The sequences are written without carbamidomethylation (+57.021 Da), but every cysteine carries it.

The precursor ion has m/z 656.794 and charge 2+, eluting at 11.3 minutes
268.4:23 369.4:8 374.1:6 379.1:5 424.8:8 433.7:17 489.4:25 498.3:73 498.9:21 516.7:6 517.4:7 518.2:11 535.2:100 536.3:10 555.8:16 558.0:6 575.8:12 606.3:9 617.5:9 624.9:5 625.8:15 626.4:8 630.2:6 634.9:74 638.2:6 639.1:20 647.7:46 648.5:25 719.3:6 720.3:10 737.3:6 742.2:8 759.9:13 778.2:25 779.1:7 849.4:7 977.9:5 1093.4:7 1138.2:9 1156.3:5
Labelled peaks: y4+ = 535.2; y8++ = 498.3; precursor-H2O++ = 647.7; b7+ = 778.2; y7++ = 433.7; y9++ = 555.8; y4-NH3+ = 518.2; y6-NH3+ = 720.3; y4+ 13C = 536.3; b10+ = 1138.2; y10++ = 606.3; y6++ = 369.4; y7-H2O++ = 424.8; y9-NH3+ = 1093.4; y7-NH3+ = 849.4; b7+ 13C = 779.1; y6+ = 737.3; b5-H2O+ = 558.0; y6-H2O+ = 719.3
Suggested sequence: TTDEESDGFRR (confidence 99%)
Modified residues: none | Elemental formula: C52H81N17O23 | Calculated mass: 1311.5691 Da | Matched intensity: 56% | Backbone bonds with an ion: 7 of 10 | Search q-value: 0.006 | Observed mass: 1311.573 Da | Order not fixed by the main ion series: S6-D7, G8-R10

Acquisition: Protein cleavage by trypsin. Mass spectrometer LTQ Orbitrap, fragmentation CID. Low-resolution MS/MS; allow 0.5 m/z on fragment masses.